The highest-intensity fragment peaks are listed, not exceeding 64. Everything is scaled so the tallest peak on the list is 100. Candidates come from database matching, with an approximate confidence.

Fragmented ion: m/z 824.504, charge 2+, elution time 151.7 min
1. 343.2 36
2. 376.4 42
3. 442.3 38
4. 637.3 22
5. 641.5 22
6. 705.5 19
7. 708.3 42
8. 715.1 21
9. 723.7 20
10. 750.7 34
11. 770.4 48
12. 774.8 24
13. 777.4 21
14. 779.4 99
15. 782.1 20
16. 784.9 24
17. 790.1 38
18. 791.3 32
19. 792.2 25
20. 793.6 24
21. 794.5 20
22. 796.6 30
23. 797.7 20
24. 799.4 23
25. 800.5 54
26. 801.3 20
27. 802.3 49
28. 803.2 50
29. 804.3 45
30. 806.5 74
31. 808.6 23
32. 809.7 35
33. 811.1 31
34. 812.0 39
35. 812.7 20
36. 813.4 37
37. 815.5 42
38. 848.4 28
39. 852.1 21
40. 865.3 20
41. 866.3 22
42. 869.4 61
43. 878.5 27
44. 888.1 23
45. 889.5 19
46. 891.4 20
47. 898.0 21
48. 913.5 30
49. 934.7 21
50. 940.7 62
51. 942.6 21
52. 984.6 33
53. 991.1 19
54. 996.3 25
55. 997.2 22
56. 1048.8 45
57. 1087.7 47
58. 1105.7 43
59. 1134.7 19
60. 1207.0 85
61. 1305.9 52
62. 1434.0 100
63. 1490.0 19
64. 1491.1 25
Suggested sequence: [+229.1629]-LVTGTVLAVFGSVR - 99%
PTMs: a TMT 6/10/11-plex tag on the N-terminus | Chemical formula: C73[13C]4H131N18[15N]O20 | Monoisotopic mass: 1646.9922 Da | Share of listed intensity explained: 23% | Backbone bonds with an ion: 7 of 13 | Protein: DNA polymerase delta subunit 2 (POLD2, P49005) | Organism: Homo sapiens | Neutral mass: 1646.993 Da | Order not shown by the fragments: T5-V6, V9-R14
Peaks accounted for:
* 343.2 = b1
* 442.3 = b2
* 800.5 = b6
* 801.3 = b6 isotope
* 815.5 = precursor-H2O²⁺
* 848.4 = y8
* 913.5 = b7
* 984.6 = b8
* 1048.8 = y10
* 1105.7 = y11
* 1207.0 = y12
* 1305.9 = y13

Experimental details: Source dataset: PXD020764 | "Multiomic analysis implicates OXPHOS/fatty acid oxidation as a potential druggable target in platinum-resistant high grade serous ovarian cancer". Species of origin: Homo sapiens. Paired high grade serous ovarian cancer cell lines taken from three patients before and after acquiring platinum resistance were treated with carboplatin (8 and 24 hours) or vehicle, in biological triplicate, and profiled by multiomics to find pathways linked to resistance. These runs are the acetylome of the cell lines, multiplexed as six TMT-10plex groups, each with a pooled bridge channel. Experimental condition: material: cells; health: high grade serous ovarian cancer; extract: acetyl-lysine peptide enrichment (acetylome); multiplexed conditions: cell line pairs (platinum-sensitive and resistant), carboplatin 8 h, 24 h or vehicle, plus bridge channel. The protease used was trypsin. Instrument and fragmentation method: Orbitrap Fusion, CID. Fragment m/z values are accurate only to about 0.5.